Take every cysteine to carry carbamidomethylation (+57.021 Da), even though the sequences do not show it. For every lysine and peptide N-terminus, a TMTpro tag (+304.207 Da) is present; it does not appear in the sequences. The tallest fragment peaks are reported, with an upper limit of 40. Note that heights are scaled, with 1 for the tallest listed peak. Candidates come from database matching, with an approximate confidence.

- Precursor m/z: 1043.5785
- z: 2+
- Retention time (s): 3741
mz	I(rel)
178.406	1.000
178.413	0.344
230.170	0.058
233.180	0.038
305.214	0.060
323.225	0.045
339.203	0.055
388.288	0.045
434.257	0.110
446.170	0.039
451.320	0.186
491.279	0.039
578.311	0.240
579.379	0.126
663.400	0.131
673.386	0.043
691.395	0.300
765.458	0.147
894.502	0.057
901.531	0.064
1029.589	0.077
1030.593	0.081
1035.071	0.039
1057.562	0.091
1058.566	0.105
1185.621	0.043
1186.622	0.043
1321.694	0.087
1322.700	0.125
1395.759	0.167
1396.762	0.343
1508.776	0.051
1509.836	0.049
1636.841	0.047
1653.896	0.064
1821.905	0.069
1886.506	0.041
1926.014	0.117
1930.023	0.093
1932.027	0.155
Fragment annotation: y(1) +K (451.320) | y(2) +Q (579.379) | y(3) +W (765.458) | y(4) +E (894.502) | y(5) +Y (1057.562) | y(6) +Q (1185.621) | y(8) +PL (1395.759) | b(1) +E (434.257) | b(2) +G (491.279) | b(3) +S (578.311) | b(4) +L (691.395) | b(6) +PL (901.531) | b(7) +Q (1029.589) | b(9) +YE (1321.694) | b(4)-H2O (673.386) | a(4) (663.400) | prec-NH3++ (1035.071) | internal PLQ (339.203) | cleaved tag (305.214) | b(7) iso1 (1030.593) | y(5) iso1 (1058.566) | y(6) iso1 (1186.622) | b(9) iso1 (1322.700)
Proposed peptides:
1. EGSLPLQYEWQK: 0.99
Elemental formula: C84[13C]14H150N18[15N]4O27; Precursor error: +1.6 ppm; Intensity explained: 48%; Bonds covered: 10 of 11; Protein's organism: Homo sapiens

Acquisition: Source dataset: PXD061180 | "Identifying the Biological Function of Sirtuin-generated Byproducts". The material is from Homo sapiens. The sample: strain: HCT116; material: cell lysate; extract: soluble fraction after 48-58 °C heat gradient; multiplexed treatments: water control, O-acetyl-ADP-ribose, ADP-ribose, nicotinamide, NAD, AMP (1 mM each). The digestion used trypsin. The peptide ions were fragmented by HCD; the mass spectrometer was Orbitrap Fusion Lumos.